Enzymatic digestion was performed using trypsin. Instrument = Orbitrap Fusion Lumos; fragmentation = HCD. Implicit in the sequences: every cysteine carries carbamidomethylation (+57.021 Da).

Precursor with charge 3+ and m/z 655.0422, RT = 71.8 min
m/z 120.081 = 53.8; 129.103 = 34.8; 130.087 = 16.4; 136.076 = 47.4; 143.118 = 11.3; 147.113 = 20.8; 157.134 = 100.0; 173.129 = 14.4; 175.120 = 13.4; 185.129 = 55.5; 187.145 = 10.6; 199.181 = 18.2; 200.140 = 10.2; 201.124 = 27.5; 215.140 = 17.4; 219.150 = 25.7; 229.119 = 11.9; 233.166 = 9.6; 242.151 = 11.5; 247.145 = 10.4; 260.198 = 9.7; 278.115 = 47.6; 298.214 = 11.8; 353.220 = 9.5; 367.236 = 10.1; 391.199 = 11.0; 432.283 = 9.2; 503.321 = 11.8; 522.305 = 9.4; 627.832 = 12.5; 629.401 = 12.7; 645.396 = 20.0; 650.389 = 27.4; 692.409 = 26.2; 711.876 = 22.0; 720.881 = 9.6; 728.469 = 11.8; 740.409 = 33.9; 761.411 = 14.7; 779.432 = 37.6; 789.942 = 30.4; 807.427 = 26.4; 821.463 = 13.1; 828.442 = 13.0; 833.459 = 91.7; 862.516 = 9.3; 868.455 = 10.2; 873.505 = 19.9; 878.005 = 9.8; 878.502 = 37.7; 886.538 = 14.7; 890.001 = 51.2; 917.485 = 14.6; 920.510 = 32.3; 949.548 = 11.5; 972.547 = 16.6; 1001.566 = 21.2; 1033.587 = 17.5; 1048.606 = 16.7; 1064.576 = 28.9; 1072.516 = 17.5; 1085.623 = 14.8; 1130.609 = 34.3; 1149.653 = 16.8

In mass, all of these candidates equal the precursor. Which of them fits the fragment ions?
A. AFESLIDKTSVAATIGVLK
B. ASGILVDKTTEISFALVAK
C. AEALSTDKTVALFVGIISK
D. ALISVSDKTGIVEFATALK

ALISVSDKTGIVEFATALK, candidate D. Matched fragment ions of the b and y series: 2 for A, 2 for B, 1 for C and 17 for D.

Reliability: 0.99
Ions assigned: immonium F at 120.081; y1-H2O at 129.103; y1-NH3 at 130.087; y1 at 147.113; a2 at 157.134; int. IS-CO at 173.129; b2 at 185.129; int. IS at 201.124; int. VE at 229.119; y2 at 260.198; b3 at 298.214; b4-H2O at 367.236; int. FATA at 391.199; y4 at 432.283; y5 at 503.321; y6 at 650.389; y14++ at 740.409; y7 at 779.432; y15++ at 789.942; y16++ at 833.459; y8 at 878.502; y17++ at 890.001; b10 at 972.547; y10 at 1048.606; b11 at 1085.623; y11 at 1149.653